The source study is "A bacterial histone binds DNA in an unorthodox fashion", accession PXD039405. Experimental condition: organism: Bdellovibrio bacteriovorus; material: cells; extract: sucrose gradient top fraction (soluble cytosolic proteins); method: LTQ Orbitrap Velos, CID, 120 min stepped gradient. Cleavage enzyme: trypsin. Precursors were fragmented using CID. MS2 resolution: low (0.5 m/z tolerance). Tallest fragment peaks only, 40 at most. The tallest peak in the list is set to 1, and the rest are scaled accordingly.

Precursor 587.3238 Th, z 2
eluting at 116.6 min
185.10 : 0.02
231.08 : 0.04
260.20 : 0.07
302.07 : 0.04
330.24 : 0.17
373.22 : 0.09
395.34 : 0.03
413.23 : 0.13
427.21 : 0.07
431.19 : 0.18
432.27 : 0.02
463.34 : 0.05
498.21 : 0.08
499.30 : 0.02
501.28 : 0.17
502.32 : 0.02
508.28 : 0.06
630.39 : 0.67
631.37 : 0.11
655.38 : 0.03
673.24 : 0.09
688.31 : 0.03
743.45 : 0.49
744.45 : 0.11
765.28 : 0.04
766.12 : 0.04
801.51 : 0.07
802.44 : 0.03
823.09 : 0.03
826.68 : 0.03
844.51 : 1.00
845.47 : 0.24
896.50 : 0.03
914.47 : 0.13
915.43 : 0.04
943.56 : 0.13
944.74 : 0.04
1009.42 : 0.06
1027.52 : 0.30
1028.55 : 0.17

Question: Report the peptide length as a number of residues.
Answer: Residue count: 10.

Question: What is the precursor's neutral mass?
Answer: 1172.633 Da = 2 × (m/z − 1.00728).

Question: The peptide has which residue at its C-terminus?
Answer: It is lysine (K).

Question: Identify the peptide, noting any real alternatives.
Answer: DDVTLEQIIK - almost certain

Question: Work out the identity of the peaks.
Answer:
b2+ 231.08
y2+ 260.20
a3+ 302.07
b3+ 330.24
y3+ 373.22
b4-H2O+ 413.23
b4+ 431.19
b4+ isotope 432.27
y8-H2O++ 463.34
y4+ 501.28
y4+ isotope 502.32
y5+ 630.39
y5+ isotope 631.37
b6-H2O+ 655.38
b6+ 673.24
y6+ 743.45
y6+ isotope 744.45
y7+ 844.51
y7+ isotope 845.47
b8-H2O+ 896.50
b8+ 914.47
b8+ isotope 915.43
y8+ 943.56
y8+ isotope 944.74
b9-H2O+ 1009.42
b9+ 1027.52
b9+ isotope 1028.55

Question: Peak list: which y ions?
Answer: y2, y3, y4, y5, y6, y7 and y8.